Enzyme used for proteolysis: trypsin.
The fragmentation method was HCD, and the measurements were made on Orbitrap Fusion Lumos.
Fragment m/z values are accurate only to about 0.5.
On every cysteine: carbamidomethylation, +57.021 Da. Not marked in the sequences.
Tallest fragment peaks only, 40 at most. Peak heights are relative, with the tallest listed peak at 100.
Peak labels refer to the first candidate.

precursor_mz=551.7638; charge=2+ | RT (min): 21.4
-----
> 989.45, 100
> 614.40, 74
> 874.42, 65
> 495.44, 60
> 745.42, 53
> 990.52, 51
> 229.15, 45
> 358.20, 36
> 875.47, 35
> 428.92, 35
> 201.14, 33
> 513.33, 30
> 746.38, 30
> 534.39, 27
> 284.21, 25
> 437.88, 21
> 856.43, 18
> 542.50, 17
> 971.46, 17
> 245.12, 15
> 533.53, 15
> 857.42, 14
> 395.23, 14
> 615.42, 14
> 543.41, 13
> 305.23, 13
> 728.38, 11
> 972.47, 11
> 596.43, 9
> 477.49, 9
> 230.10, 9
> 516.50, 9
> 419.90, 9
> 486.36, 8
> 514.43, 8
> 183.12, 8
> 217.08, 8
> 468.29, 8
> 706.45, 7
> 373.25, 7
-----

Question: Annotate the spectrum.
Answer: y2 at 284.21, y4 at 513.33, y5 at 614.40, y6 at 745.42, y6^2 at 373.25, y7 at 874.42, y7^2 at 437.88, y8 at 989.45, y8^2 at 495.44, b2 at 229.15, b3 at 358.20, y3-17 at 395.23, y5-18 at 596.43, y6-17 at 728.38, y7-18 at 856.43, y8-18 at 971.46, y8-18^2 at 486.36, a2 at 201.14, y4 13C at 514.43, y5 13C at 615.42, y6 13C at 746.38, y7 13C at 875.47, y8 13C at 990.52

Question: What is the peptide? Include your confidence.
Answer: {"IDEMTTQHK": 0.99}

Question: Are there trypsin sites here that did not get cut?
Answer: Missed sites: 0.

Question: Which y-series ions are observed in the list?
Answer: y2, y4, y5, y6, y7 and y8.